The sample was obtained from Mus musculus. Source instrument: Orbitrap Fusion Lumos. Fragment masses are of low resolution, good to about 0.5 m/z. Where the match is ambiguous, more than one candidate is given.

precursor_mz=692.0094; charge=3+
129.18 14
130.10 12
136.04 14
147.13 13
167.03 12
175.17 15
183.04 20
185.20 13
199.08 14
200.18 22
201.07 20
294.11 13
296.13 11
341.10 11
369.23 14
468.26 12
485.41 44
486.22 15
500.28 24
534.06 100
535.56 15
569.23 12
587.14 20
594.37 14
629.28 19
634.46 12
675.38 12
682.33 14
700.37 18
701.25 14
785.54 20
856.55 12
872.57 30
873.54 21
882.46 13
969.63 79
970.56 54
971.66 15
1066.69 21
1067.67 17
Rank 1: LSEDS[Phospho]DAPLPPSGVELVLR - moderate; alternatively LS[Phospho]EDSDAPLPPSGVELVLR - very weak
The doubt is over which residue is modified.
From protein: E3 ubiquitin-protein ligase MGRN1 (Mgrn1, Q9D074) | Location: 448-466 | Measured neutral mass: 2073.006 Da
Interpreted peaks under the best match:
129.18 14 ?
130.10 12 ?
136.04 14 ?
147.13 13 ?
167.03 12 ?
175.17 15 y1
183.04 20 ?
185.20 13 ?
199.08 14 ?
200.18 22 ?
201.07 20 ?
294.11 13 ?
296.13 11 ?
341.10 11 ?
369.23 14 ?
468.26 12 ?
485.41 44 y9++
486.22 15 ?
500.28 24 y4
534.06 100 y10++
535.56 15 ?
569.23 12 ?
587.14 20 ?
594.37 14 ?
629.28 19 b6-H3PO4
634.46 12 ?
675.38 12 ?
682.33 14 ?
700.37 18 b7-H3PO4
701.25 14 ?
785.54 20 y7
856.55 12 ?
872.57 30 y8
873.54 21 y8 M+1
882.46 13 ?
969.63 79 y9
970.56 54 y9 M+1
971.66 15 ?
1066.69 21 y10
1067.67 17 y10 M+1